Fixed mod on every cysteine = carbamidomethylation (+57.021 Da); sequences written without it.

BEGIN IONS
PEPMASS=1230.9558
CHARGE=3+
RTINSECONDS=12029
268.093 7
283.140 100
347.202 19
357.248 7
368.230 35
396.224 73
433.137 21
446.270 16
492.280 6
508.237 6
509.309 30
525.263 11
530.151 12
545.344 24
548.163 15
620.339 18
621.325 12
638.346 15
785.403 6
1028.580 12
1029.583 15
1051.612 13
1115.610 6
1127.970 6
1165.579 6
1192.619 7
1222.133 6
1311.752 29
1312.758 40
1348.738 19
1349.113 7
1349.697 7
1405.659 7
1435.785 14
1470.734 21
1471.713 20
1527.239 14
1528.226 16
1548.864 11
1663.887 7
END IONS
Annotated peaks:
- 357.25: y3
- 1051.61: y9
- 1348.74: y12
- 1435.79: y13
- 1548.86: y14
- 1663.89: y15
- 1527.24: y26++
- 525.26: b5
- 638.35: b6
- 508.24: b5-NH3
- 620.34: b6-H2O
- 621.33: b6-NH3
- 283.14: int. PAN
- 396.22: int. IPAN
Suggested sequence: EIPANIIFEDEQCLAFHDISPQ(+0.98)APTHFLVIPK, probability 85%
Mods: deamidation on Q22 | Elemental formula: C170H256N40O50S | Calculated mass: 3689.8440 Da | Mass error: +0.4 ppm | Matched intensity: 45% | Bonds covered: 8 of 31 | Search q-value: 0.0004 | Neutral mass: 3689.846 Da | Residues the ladder does not order: E1-N5, I7-H17, P21-A23, P24-V29, I30-K32

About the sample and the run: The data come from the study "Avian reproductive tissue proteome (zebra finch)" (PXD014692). The material is from Taeniopygia guttata. Sample details: run type: fraction series; extract: RIPA buffer protein extract, SDS-PAGE in-gel tryptic digest. Proteolysis: trypsin. Spectra were recorded on Q Exactive using HCD fragmentation.